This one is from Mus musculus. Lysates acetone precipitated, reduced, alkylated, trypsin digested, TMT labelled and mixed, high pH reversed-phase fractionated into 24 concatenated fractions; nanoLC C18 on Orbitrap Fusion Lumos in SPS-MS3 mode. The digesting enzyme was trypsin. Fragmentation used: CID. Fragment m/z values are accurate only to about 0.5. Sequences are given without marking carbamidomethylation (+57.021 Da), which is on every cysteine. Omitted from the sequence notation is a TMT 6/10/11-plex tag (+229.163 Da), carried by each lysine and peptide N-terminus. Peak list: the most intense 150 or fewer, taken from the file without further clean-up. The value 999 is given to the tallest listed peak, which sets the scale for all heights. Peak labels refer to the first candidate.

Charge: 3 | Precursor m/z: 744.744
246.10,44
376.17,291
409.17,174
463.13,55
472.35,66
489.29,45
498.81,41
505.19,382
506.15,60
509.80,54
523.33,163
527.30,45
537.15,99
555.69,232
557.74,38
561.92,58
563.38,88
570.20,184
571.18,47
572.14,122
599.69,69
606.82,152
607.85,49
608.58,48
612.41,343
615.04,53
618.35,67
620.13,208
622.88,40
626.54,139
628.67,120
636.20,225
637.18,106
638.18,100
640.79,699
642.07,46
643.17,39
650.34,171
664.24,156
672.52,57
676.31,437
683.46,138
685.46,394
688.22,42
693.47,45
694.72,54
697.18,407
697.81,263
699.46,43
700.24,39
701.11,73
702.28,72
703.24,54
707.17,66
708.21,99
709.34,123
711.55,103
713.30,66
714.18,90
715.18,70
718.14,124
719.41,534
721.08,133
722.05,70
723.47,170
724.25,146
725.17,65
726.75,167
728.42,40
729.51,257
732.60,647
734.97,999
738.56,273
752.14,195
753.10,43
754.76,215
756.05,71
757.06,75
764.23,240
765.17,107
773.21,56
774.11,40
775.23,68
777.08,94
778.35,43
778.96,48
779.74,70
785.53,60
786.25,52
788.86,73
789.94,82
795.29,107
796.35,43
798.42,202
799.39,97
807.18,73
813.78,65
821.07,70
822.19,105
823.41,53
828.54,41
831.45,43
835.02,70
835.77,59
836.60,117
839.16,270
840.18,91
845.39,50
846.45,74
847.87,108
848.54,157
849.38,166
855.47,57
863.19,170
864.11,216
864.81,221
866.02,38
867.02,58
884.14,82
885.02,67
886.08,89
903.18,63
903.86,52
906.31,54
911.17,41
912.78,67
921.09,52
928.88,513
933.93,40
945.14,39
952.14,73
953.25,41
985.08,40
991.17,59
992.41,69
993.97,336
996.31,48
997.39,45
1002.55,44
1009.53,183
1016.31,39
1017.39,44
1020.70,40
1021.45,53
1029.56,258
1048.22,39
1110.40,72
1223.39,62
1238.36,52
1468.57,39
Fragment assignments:
y(2) +AR	246.10
y(3) +Y	409.17
y(4) +Q	537.15
y(6) +NT	752.14
y(9) +GLS	1009.53
y(9)++	505.19
y(10)++ +L	561.92
b(3) +LQV	570.20
b(9)++	555.69
b(10)++ +L	612.41
b(11)++ +G	640.79
b(12)++ +L	697.18
b(14)++ +SN	798.42
b(15)++ +T	848.54
b(17)++ +QY	993.97
b(18)++ +A	1029.56
b(4)-NH3	650.34
b(3) iso1	571.18
y(6) iso1	753.10
Sequences that fit: {"LQVPSELGGLGLSNTQYAR": 0.99}
PTMs: only the fixed ones | Matched intensity: 22% | Bonds covered: 11 of 18 | From protein: Very long-chain specific acyl-CoA dehydrogenase, mitochondrial (Acadvl, P50544) | Taxon: Mus musculus